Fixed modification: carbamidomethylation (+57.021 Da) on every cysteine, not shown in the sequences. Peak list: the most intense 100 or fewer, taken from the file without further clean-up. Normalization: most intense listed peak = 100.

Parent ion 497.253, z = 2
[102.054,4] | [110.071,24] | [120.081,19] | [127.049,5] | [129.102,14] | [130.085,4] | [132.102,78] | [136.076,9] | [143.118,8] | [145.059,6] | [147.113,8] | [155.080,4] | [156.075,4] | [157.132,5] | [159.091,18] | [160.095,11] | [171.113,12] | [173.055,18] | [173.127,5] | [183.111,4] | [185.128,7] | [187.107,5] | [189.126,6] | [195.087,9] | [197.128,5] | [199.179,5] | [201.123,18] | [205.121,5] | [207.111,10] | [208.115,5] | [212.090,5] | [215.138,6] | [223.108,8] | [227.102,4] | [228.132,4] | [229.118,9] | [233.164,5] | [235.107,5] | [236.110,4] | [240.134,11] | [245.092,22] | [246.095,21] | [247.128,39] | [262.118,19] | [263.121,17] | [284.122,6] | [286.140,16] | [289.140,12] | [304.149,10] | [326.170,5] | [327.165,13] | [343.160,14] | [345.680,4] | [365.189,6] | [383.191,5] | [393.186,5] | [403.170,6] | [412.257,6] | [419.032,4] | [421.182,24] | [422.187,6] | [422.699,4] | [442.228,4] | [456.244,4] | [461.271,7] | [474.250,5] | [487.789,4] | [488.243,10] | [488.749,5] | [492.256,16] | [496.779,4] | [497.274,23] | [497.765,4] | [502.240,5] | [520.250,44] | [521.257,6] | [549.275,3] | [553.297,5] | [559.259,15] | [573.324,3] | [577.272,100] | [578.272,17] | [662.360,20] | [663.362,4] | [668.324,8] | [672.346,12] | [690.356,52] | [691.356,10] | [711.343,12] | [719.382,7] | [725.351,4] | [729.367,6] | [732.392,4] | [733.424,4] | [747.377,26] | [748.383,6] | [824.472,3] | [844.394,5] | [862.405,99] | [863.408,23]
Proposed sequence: HGPEVGLGDL
Probability: 99%
Could also be: -
Calculated monoisotopic mass: 992.4927 Da
Intensity explained: 68%
Backbone bonds with an ion: 7 of 9
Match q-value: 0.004
Measured neutral mass: 992.491 Da
Peak labels: b6 (577.27), b9 (862.41), y1 (132.10), b7 (690.36), b5 (520.25), y2 (247.13), b8 (747.38), b4 (421.18), immonium H (110.07), b9 13C (863.41), a7 (662.36), int. GD (173.06), b6 13C (578.27), y3-H2O (286.14), a5 (492.26), b6-H2O (559.26), int. GLGD (343.16), b6²⁺ (289.14), int. GL (171.11), b7-H2O (672.35), y3 (304.15), p-H2O²⁺ (488.24), b7 13C (691.36), b2 (195.09), y2-H2O (229.12), int. GL-CO (143.12), a8 (719.38), int. GPE (284.12), b8-H2O (729.37), int. GD-CO (145.06), b5 13C (521.26), b8 13C (748.38), b8-H2O²⁺ (365.19), b4 13C (422.19), b4-H2O (403.17), int. GPEV (383.19), p-H2O²⁺ 13C (488.75), b5-H2O (502.24), y5 (474.25), a4 (393.19), b9-H2O (844.39), int. PEV (326.17), int. PEVGLG (553.30), a7 13C (663.36), b7²⁺ (345.68), immonium E (102.05), y5-H2O (456.24), b9-H2O²⁺ (422.70), int. PE (227.10), int. GP (155.08), int. GLG (228.13), a6 (549.28), y6 (573.32)

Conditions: The mass spectrometer used was Orbitrap Fusion ETD, with HCD as the fragmentation method. Sample: chemically synthesised peptides.